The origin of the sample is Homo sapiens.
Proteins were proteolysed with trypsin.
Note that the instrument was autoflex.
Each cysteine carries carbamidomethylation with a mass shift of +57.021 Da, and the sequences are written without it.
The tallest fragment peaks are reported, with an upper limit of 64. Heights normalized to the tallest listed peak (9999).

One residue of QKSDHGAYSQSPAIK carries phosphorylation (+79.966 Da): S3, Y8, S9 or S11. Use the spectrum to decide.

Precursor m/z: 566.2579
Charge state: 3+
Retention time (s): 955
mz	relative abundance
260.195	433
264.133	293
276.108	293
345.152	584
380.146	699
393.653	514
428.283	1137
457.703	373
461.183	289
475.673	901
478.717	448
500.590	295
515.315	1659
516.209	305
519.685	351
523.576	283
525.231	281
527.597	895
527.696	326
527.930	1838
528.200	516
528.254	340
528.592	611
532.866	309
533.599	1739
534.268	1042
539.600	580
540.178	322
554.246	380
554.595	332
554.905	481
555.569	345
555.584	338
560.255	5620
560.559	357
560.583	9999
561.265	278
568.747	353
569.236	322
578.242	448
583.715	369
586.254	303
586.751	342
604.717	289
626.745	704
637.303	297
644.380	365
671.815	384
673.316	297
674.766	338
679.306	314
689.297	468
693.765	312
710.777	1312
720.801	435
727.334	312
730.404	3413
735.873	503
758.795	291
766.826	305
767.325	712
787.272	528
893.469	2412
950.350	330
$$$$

The site is S3, that is, QKS[Phospho]DHGAYSQSPAIK. Modification at S3 explains y12(2+) at 637.303 and y8 at 893.469; modification at Y8 does not. A modification at S3 accounts for y12(2+) at 637.303, y7 at 730.404 and y8 at 893.469, whereas one at S9 does not. Checked against y5 at 515.315, y7 at 730.404 and y8 at 893.469: S3 fits, no fit for S11.

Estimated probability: 99%
Labelled peaks:
* 560.583 = parent-NH3(3+)
* 560.255 = parent-H2O(3+)
* 730.404 = y7
* 893.469 = y8
* 533.599 = parent-H3PO4(3+)
* 515.315 = y5
* 710.777 = b13-NH3(2+)
* 428.283 = y4
* 475.673 = b8-NH3(2+)
* 767.325 = b14-NH3(2+)
* 787.272 = b7-NH3
* 393.653 = b7-H2O(2+)
* 735.873 = y14-H3PO4(2+)
* 478.717 = b9-H3PO4(2+)
* 720.801 = y13(2+)
* 260.195 = y2
* 671.815 = y13-H3PO4(2+)
* 586.751 = b11-H3PO4(2+) iso1
* 674.766 = b12-H2O(2+)
* 527.696 = b9(2+)
* 766.826 = b14-H2O(2+)
* 586.254 = b11-H3PO4(2+)
* 637.303 = y12(2+)